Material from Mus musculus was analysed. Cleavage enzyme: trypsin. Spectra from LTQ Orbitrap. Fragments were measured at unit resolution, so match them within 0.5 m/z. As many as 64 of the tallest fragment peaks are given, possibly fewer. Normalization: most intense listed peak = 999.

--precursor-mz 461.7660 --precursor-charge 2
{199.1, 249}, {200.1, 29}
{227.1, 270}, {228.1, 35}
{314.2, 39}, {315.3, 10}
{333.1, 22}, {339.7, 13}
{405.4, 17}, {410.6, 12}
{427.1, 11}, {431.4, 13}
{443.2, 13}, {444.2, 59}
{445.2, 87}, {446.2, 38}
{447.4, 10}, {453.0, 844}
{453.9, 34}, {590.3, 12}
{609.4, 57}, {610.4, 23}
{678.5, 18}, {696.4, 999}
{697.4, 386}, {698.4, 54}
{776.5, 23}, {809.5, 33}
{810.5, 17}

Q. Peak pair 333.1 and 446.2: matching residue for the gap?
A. Subtraction gives 113.1, which matches the residue mass of leucine or isoleucine (L/I) (113.1).

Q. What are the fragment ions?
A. 333.1: y2+ +E(+57.02)K | 446.2: y3+ +L | 609.4: y4+ +Y | 696.4: y5+ +S | 809.5: y6+ +L | 227.1: b2+ +LL | 314.2: b3+ +S | 590.3: b5+ +YL | 776.5: b6+ +E(+57.02) | 199.1: a2+ | 453.0: parent-H2O++ | 447.4: y3+ isotope | 610.4: y4+ isotope | 697.4: y5+ isotope | 810.5: y6+ isotope

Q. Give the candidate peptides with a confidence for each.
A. LLSYLE(+57.02)K - 90%

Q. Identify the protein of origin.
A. Dystrophin (Dmd, P11531), residues 1273 to 1279; it is shared, with other genes numbering 4.